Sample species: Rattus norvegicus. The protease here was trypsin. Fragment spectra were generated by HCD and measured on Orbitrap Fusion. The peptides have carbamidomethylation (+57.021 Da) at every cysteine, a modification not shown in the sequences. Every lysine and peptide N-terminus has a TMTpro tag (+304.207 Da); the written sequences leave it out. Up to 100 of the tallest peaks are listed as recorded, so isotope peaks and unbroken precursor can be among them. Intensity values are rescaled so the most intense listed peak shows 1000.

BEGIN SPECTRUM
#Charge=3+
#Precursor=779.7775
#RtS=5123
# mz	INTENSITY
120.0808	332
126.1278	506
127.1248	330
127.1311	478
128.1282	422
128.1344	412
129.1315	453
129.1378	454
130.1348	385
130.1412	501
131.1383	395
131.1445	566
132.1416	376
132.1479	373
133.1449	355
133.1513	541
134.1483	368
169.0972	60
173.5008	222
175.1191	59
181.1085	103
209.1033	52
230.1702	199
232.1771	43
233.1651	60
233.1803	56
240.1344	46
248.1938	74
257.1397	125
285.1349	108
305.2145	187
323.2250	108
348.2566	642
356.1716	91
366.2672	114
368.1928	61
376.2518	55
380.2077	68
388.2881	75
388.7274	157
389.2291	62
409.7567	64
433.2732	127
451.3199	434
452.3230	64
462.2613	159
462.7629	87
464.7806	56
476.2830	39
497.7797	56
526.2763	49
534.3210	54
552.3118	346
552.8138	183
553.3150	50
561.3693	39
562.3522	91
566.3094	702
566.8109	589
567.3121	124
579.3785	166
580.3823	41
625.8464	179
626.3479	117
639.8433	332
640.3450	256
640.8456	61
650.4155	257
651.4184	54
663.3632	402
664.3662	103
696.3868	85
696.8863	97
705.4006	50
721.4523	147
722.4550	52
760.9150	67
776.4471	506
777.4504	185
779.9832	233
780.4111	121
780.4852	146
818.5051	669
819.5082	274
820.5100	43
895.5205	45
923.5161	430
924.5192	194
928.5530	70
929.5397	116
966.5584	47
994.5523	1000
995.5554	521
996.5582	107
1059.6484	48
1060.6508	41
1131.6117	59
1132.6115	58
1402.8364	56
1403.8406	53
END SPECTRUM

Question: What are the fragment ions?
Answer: 451.3199 is y(1), 579.3785 is y(2), 650.4155 is y(3), 721.4523 is y(4), 818.5051 is y(5), 409.7567 is y(5)++, 1059.6484 is y(7), 433.2732 is b(1), 534.3210 is b(2), 663.3632 is b(3), 776.4471 is b(4), 923.5161 is b(5), 994.5523 is b(6), 1131.6117 is b(7), 566.3094 is b(7)++, 639.8433 is b(8)++, 696.3868 is b(9)++, 561.3693 is y(2)-H2O, 562.3522 is y(2)-NH3, 929.5397 is y(6)-NH3, 895.5205 is a(5), 966.5584 is a(6), 169.0972 is internal PA, 181.1085 is internal AH-CO, 209.1033 is internal AH, 240.1344 is internal PAA, 257.1397 is internal HF-CO, 285.1349 is internal HF, 356.1716 is internal FAH, 368.1928 is internal QPAA, 526.2763 is internal HFIQ, 120.0808 is Imm-F, 305.2145 is tag ion, 126.1278 is reporter, 127.1248 is reporter, 127.1311 is reporter, 128.1282 is reporter, 128.1344 is reporter, 129.1315 is reporter, 129.1378 is reporter, 130.1348 is reporter, 130.1412 is reporter, 131.1383 is reporter, 131.1445 is reporter, 132.1416 is reporter, 132.1479 is reporter, 133.1449 is reporter, 133.1513 is reporter, 134.1483 is reporter, 452.3230 is y(1) iso1, 566.8109 is b(7)++ iso1, 567.3121 is b(7)++ iso2, 580.3823 is y(2) iso1, 640.3450 is b(8)++ iso1, 640.8456 is b(8)++ iso2, 651.4184 is y(3) iso1, 664.3662 is b(3) iso1, 696.8863 is b(9)++ iso1, 722.4550 is y(4) iso1, 777.4504 is b(4) iso1, 819.5082 is y(5) iso1, 820.5100 is y(5) iso2, 924.5192 is b(5) iso1, 995.5554 is b(6) iso1, 996.5582 is b(6) iso2, 1060.6508 is y(7) iso1, 1132.6115 is b(7) iso1

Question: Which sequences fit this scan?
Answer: QTELFAHFIQPAAQK
Posterior probability: 0.99
Not ruled out: none

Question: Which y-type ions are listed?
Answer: y1, y2, y3, y4, y5 and y7.

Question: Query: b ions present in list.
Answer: b1, b2, b3, b4, b5, b6, b7, b8 and b9.

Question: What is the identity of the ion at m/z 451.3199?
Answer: m/z 451.3199 is due to y(1), that is, the last residue (K), charge 1+.

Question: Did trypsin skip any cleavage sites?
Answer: No missed cleavages.